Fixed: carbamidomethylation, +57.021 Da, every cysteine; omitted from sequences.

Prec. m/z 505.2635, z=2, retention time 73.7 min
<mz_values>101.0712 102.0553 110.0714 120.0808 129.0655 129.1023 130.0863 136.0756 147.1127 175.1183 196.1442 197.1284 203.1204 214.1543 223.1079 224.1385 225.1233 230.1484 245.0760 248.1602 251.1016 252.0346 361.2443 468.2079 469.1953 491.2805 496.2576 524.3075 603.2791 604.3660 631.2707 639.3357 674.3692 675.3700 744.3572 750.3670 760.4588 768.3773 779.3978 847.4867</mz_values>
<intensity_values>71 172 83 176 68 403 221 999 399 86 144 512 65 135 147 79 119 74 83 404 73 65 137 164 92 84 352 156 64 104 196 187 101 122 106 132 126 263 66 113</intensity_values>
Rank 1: QLEDYLTK
Confidence: confident
Other possibilities: none close
Elemental formula: C45H72N10O16
Monoisotopic mass: 1008.5128 Da
Share of listed intensity explained: 69%
Bonds covered: 6 of 7
Protein match: Phospholipase D1 (Pld1, Q9Z280)
Position in protein: 182-189
Organism: Mus musculus
Neutral mass: 1008.512 Da
Fragment assignments: 147.1127: y1; 248.1602: y2; 361.2443: y3; 524.3075: y4; 639.3357: y5; 768.3773: y6; 129.1023: y1-H2O; 130.0863: y1-NH3; 230.1484: y2-H2O; 750.3670: y6-H2O; 224.1385: b2-H2O; 225.1233: b2-NH3; 468.2079: b4-H2O; 469.1953: b4-NH3; 631.2707: b5-H2O; 744.3572: b6-H2O; 101.0712: a1; 214.1543: a2; 496.2576: p-H2O^2+; 245.0760: internal-ED; 102.0553: imm E; 136.0756: imm Y
Probably mixed in: YSGVLSSIGK/2 at m/z 505.78, with 251.1016: b2; 491.2805: y5; 604.3660: y6; 760.4588: y8; 847.4867: y9

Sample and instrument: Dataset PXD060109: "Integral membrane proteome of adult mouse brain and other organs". The sample material stems from Mus musculus. Recorded for this sample: genotype: wild type; material: intestine; extract: integral membrane fraction (carbonate-extracted); time: adult. Proteins were subjected to digestion with trypsin.